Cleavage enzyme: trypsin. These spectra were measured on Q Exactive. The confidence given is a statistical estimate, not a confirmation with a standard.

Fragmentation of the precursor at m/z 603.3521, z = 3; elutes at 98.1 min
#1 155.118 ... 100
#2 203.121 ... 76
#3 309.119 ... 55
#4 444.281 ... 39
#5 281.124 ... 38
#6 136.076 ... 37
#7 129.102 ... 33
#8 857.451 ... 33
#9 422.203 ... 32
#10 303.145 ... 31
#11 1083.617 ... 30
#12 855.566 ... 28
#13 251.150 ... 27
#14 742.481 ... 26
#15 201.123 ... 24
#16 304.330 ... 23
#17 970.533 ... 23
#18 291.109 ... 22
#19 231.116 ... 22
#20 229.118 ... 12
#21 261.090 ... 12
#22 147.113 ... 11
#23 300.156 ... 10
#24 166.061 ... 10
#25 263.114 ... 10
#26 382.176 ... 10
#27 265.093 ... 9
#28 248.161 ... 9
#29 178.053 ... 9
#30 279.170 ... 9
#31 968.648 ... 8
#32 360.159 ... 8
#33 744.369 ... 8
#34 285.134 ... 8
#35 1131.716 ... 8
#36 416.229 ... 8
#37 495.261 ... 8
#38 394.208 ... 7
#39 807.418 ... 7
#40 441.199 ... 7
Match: VMEVAFYILGIKPVTK
Confidence in the match: 0.99
Not ruled out: none close
Modified residues: none; Calculated mass: 1807.0318 Da; Error: +1.5 ppm; Matched intensity: 38%; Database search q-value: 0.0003; Order taken from the database: V1-M2, V4-F6, G10-K12, P13-V14
Annotated peaks: y1 (147.113), y2 (248.161), y4 (444.281), y7 (742.481), y8 (855.566), y9 (968.648), y10 (1131.716), b2 (231.116), b3 (360.159), y1-H2O (129.102), a2 (203.121), internal EVA (300.156), internal AFY (382.176), internal AFYI (495.261), imm Y (136.076)